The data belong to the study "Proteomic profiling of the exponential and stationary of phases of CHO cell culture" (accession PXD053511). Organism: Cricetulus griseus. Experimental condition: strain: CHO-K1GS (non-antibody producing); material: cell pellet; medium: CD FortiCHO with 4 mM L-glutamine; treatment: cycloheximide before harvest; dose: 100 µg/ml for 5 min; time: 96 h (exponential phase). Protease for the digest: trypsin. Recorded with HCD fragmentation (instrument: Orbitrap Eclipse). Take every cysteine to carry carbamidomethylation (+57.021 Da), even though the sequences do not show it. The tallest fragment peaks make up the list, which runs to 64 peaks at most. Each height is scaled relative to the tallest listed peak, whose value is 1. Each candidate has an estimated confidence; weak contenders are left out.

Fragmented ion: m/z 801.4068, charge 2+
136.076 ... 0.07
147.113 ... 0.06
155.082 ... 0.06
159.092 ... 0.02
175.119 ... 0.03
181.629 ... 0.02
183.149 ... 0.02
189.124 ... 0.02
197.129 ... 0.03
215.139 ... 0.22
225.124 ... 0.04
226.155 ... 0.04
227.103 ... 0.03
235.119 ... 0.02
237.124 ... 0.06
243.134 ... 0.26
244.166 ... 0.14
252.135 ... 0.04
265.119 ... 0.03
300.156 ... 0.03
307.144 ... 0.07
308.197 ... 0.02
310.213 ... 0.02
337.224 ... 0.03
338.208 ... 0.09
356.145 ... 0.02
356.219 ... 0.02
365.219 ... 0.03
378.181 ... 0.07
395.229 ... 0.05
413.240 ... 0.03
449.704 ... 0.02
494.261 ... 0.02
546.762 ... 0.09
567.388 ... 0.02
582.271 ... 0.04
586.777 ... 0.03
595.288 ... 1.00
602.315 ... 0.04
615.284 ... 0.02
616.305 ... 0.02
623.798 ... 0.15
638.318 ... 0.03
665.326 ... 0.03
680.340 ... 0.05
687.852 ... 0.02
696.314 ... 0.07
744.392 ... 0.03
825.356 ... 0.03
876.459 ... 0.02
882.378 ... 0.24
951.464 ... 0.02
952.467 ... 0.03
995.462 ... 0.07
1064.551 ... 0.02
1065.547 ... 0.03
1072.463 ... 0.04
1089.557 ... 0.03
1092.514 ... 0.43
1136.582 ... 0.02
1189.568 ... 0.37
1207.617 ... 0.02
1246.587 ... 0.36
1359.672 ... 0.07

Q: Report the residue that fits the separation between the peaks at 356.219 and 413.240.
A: The interval measures 57.021 and matches glycine (G), residue mass 57.021.

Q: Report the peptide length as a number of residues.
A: Number of residues: 15.

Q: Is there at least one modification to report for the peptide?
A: Nope.

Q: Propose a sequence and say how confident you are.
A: ELLGPPLGENGFACK
Posterior probability: 0.99

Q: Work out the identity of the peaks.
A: 147.113 (y1); 307.144 (y2); 378.181 (y3); 582.271 (y5); 696.314 (y6); 825.356 (y7); 882.378 (y8); 995.462 (y9); 1092.514 (y10); 546.762 (y10++); 1189.568 (y11); 595.288 (y11++); 1246.587 (y12); 623.798 (y12++); 1359.672 (y13); 680.340 (y13++); 243.134 (b2); 356.219 (b3); 413.240 (b4); 586.777 (y11-NH3++); 615.284 (y12-NH3++); 225.124 (b2-H2O); 338.208 (b3-H2O); 395.229 (b4-H2O); 215.139 (a2); 155.082 (internal GP); 252.135 (internal GPP); 300.156 (internal LGE); 308.197 (internal PPL); 365.219 (internal LGPP); 494.261 (internal PPLGE)

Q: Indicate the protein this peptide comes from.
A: E3 SUMO-protein ligase RanBP2 (Ranbp2, A0A8C2QC64), residues 1383 to 1397; number of other genes with the same peptide: 1.

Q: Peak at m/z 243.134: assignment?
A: At m/z 243.134: b2, corresponding to the first 2 residues (EL), charge 1+.

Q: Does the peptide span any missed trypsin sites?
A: No, none.

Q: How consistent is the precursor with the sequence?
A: A theoretical m/z of 801.4032 puts the error at +4.4 ppm.